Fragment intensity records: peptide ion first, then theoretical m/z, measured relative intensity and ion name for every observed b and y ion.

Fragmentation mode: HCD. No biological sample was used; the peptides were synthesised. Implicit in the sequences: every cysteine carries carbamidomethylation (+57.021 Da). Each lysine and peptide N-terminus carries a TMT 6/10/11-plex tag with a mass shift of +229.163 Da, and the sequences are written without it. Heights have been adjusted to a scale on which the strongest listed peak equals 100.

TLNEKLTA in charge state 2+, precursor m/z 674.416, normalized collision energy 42
-----
1) 1017.614 <24> = y7+
2) 904.530 <22> = y6+
3) 790.487 <12> = y5+
4) 687.387 <62> = b4+
5) 661.445 <39> = y4+
6) 629.892 <8> = b7++
7) 579.368 <33> = b6++
8) 558.345 <50> = b3+
9) 522.826 <57> = b5++
10) 444.302 <46> = b2+
11) 331.218 <100> = b1+
12) 191.103 <4> = y2+
-----

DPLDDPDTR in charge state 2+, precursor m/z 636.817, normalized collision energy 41
-----
1) 997.468 <4> = b7+
2) 928.437 <9> = y8+
3) 785.388 <20> = b5+
4) 670.361 <14> = b4+
5) 603.273 <4> = y5+
6) 555.334 <4> = b3+
7) 488.246 <39> = y4+
8) 442.250 <4> = b2+
9) 345.197 <44> = b1+
10) 276.167 <100> = y2+
11) 175.119 <17> = y1+
-----

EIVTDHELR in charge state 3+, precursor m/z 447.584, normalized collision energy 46
-----
1) 787.440 <3> = b5+
2) 770.379 <3> = y6+
3) 672.413 <1> = b4+
4) 669.331 <2> = y5+
5) 571.365 <7> = b3+
6) 554.305 <14> = y4+
7) 472.297 <42> = b2+
8) 417.246 <14> = y3+
9) 359.213 <100> = b1+
10) 288.203 <28> = y2+
11) 277.656 <6> = y4++
12) 175.119 <29> = y1+
-----

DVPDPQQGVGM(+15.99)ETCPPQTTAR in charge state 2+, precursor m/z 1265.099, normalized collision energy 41
-----
1) 1498.704 <1> = b12+
2) 1222.627 <1> = b10+
3) 1165.605 <3> = b9+
4) 1160.536 <9> = y10+
5) 1066.537 <5> = b8+
6) 1031.494 <14> = y9+
7) 1009.515 <5> = b7+
8) 930.446 <15> = y8+
9) 881.457 <6> = b6+
10) 770.416 <45> = y7+
11) 753.398 <24> = b5+
12) 673.363 <6> = y6+
13) 656.345 <82> = b4+
14) 576.310 <1> = y5+
15) 541.318 <5> = b3+
16) 448.251 <3> = y4+
17) 444.266 <40> = b2+
18) 347.204 <4> = y3+
19) 345.197 <100> = b1+
20) 246.156 <4> = y2+
21) 175.119 <6> = y1+
-----

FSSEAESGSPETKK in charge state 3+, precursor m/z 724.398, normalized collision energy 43
-----
1) 1291.762 <6> = y8+
2) 1204.730 <6> = y7+
3) 1111.510 <16> = b9+
4) 1060.677 <25> = y5+
5) 1024.479 <16> = b8+
6) 967.457 <17> = b7+
7) 963.624 <5> = y4+
8) 880.425 <35> = b6+
9) 834.581 <15> = y3+
10) 751.382 <38> = b5+
11) 746.425 <10> = y10++
12) 733.534 <13> = y2+
13) 680.345 <74> = b4+
14) 646.385 <13> = y8++
15) 602.869 <12> = y7++
16) 574.358 <7> = y6++
17) 551.303 <28> = b3+
18) 530.842 <38> = y5++
19) 464.271 <40> = b2+
20) 417.794 <21> = y3++
21) 377.239 <48> = b1+
22) 376.276 <100> = y1+
23) 367.270 <5> = y2++
-----

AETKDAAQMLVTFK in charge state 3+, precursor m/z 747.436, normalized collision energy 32
-----
1) 1616.908 <1> = b11+
2) 1517.840 <2> = b10+
3) 1404.756 <2> = b9+
4) 1352.745 <2> = y10+
5) 1273.715 <3> = b8+
6) 1237.718 <11> = y9+
7) 1166.681 <4> = y8+
8) 1145.657 <4> = b7+
9) 1095.643 <7> = y7+
10) 1074.620 <2> = b6+
11) 1003.582 <3> = b5+
12) 970.550 <6> = y13++
13) 967.585 <17> = y6+
14) 933.016 <2> = b13++
15) 906.029 <8> = y12++
16) 859.482 <15> = b12++
17) 855.505 <2> = y11++
18) 836.544 <30> = y5+
19) 808.958 <53> = b11++
20) 759.424 <98> = b10++
21) 723.460 <60> = y4+
22) 702.881 <100> = b9++
23) 637.361 <98> = b8++
24) 624.392 <81> = y3+
25) 573.332 <33> = b7++
26) 537.813 <21> = b6++
27) 531.298 <2> = b3+
28) 523.344 <34> = y2+
29) 502.295 <86> = b5++
30) 444.781 <5> = b4++
31) 430.250 <10> = b2+
32) 376.276 <28> = y1+
33) 301.207 <6> = b1+
-----

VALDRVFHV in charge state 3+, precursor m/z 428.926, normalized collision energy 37
-----
1) 1030.625 <2> = b7+
2) 956.531 <4> = y8+
3) 885.494 <1> = y7+
4) 883.556 <2> = b6+
5) 784.488 <1> = b5+
6) 772.410 <1> = y6+
7) 657.383 <1> = y5+
8) 628.387 <18> = b4+
9) 584.345 <13> = b8++
10) 515.816 <54> = b7++
11) 513.360 <11> = b3+
12) 442.282 <32> = b6++
13) 402.214 <4> = y3+
14) 400.276 <25> = b2+
15) 392.748 <100> = b5++
16) 329.239 <15> = b1+
17) 329.195 <2> = y5++
18) 255.145 <14> = y2+
19) 118.086 <11> = y1+
-----